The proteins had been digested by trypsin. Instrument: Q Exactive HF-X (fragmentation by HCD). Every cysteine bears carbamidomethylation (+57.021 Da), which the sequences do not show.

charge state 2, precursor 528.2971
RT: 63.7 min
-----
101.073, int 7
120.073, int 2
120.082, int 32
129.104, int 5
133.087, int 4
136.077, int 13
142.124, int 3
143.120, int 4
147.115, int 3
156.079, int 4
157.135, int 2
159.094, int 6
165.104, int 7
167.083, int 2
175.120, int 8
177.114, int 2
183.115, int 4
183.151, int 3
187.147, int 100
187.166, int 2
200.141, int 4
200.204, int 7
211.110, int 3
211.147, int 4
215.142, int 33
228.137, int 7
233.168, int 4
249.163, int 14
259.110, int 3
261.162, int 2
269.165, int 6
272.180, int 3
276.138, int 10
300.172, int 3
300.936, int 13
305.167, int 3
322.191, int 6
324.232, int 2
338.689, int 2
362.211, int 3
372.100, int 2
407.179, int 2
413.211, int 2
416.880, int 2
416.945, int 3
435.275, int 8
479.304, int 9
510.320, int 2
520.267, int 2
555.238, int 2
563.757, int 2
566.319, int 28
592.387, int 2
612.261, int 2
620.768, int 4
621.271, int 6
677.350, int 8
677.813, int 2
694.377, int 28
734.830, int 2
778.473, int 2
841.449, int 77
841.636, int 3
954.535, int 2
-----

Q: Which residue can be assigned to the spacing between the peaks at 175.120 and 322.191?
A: The separation is 147.071, consistent with phenylalanine (F) at residue mass 147.068.

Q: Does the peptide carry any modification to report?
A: No.

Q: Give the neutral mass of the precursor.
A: Neutral mass = 2 × (m/z − 1.00728) = 1054.580 Da.

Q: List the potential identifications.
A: TLFQMLFR - 99%

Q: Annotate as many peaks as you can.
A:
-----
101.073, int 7 Q immonium
120.073, int 2 ?
120.082, int 32 F immonium
129.104, int 5 ?
133.087, int 4 ?
136.077, int 13 ?
142.124, int 3 ?
143.120, int 4 ?
147.115, int 3 ?
156.079, int 4 ?
157.135, int 2 ?
159.094, int 6 ?
165.104, int 7 ?
167.083, int 2 ?
175.120, int 8 y1
177.114, int 2 ?
183.115, int 4 ?
183.151, int 3 ?
187.147, int 100 a2
187.166, int 2 ?
200.141, int 4 ?
200.204, int 7 ?
211.110, int 3 ?
211.147, int 4 ?
215.142, int 33 b2
228.137, int 7 ?
233.168, int 4 int. LF-28
249.163, int 14 ?
259.110, int 3 ?
261.162, int 2 int. LF
269.165, int 6 ?
272.180, int 3 ?
276.138, int 10 int. FQ
300.172, int 3 ?
300.936, int 13 ?
305.167, int 3 y2-17
322.191, int 6 y2
324.232, int 2 ?
338.689, int 2 ?
362.211, int 3 b3
372.100, int 2 ?
407.179, int 2 int. FQM
413.211, int 2 ?
416.880, int 2 ?
416.945, int 3 ?
435.275, int 8 y3
479.304, int 9 ?
510.320, int 2 ?
520.267, int 2 int. LFQM
555.238, int 2 ?
563.757, int 2 ?
566.319, int 28 y4
592.387, int 2 ?
612.261, int 2 ?
620.768, int 4 ?
621.271, int 6 ?
677.350, int 8 y5-17
677.813, int 2 ?
694.377, int 28 y5
734.830, int 2 ?
778.473, int 2 ?
841.449, int 77 y6
841.636, int 3 ?
954.535, int 2 y7
-----